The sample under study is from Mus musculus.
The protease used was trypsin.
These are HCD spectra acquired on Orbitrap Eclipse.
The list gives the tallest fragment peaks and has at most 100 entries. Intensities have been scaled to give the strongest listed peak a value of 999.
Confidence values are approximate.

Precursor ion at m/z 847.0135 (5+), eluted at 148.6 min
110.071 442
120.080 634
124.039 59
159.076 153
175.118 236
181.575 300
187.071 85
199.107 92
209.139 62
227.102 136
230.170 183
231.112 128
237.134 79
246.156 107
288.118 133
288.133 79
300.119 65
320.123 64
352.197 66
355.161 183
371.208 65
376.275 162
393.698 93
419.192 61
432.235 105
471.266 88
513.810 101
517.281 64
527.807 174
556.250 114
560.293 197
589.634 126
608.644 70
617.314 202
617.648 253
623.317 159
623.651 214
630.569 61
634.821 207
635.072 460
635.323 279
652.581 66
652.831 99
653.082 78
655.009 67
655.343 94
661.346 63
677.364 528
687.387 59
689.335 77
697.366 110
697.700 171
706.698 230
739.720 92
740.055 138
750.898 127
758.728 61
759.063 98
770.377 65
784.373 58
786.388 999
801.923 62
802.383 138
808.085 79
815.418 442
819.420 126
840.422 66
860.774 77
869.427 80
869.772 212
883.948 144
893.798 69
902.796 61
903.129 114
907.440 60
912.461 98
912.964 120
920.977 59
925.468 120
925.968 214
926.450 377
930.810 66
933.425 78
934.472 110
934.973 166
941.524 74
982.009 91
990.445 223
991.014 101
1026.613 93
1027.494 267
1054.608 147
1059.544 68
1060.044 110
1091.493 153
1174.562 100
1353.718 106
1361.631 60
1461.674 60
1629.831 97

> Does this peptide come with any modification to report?
Yes, it carries a TMT 6/10/11-plex tag on the N-terminus and oxidation on M29.

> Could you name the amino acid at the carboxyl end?
R, arginine.

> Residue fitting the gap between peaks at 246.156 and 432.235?
gap=186.079; residue=tryptophan (W); residue mass=186.079

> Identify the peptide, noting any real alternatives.
(tmt)-ERPEISLPSDFEHTIHVGFDAVTGEFTGM(ox)PEQWAR [high, 99%]

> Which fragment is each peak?
175.118: y1 +R | 246.156: y2 +A | 432.235: y3 +W | 560.293: y4 +Q | 689.335: y5 +E | 786.388: y6 +P | 393.698: y6++ | 933.425: y7 +M(ox) | 990.445: y8 +G | 1091.493: y9 +T | 371.208: b4++ | 941.524: b6 +IS | 471.266: b6++ | 1054.608: b7 +L | 527.807: b7++ | 1353.718: b10 +PSD | 677.364: b10++ | 750.898: b11++ +F | 1629.831: b12 +E | 815.418: b12++ | 883.948: b13++ +H | 589.634: b13+++ | 934.472: b14++ +T | 623.317: b14+++ | 991.014: b15++ +I | 1059.544: b16++ +H | 706.698: b16+++ | 739.720: b17+++ +V | 758.728: b18+++ +G | 869.772: b21+++ +FDA | 902.796: b22+++ +V | 869.427: y7-CH4SO | 926.450: y8-CH4SO | 1027.494: y9-CH4SO | 1174.562: y10-CH4SO | 1461.674: y13-CH4SO | 925.468: b14-H2O++ | 982.009: b15-H2O++ | 1026.613: a7 | 159.076: internal-TG | 187.071: internal-DA | 199.107: internal-PE-CO | 209.139: internal-HV-CO | 227.102: internal-PE | 237.134: internal-HV | 288.118: internal-TGE | 300.119: internal-PSD | 320.123: internal-GFD | 352.197: internal-HTI | 355.161: internal-PEQ | 419.192: internal-VGFD | 110.071: immonium H | 120.080: immonium F | 230.170: intact tag | 623.651: b14+++ iso1 | 740.055: b17+++ iso1 | 759.063: b18+++ iso1 | 903.129: b22+++ iso1 | 925.968: b14-H2O++ iso1 | 934.973: b14++ iso1 | 1060.044: b16++ iso1

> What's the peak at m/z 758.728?
m/z 758.728 corresponds to b18+++, i.e. the first 18 residues (ERPEISLPSDFEHTIHVG), charge 3+.

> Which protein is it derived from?
Serine/threonine-protein kinase PAK 1 (Pak1, O88643), residues 71 to 105.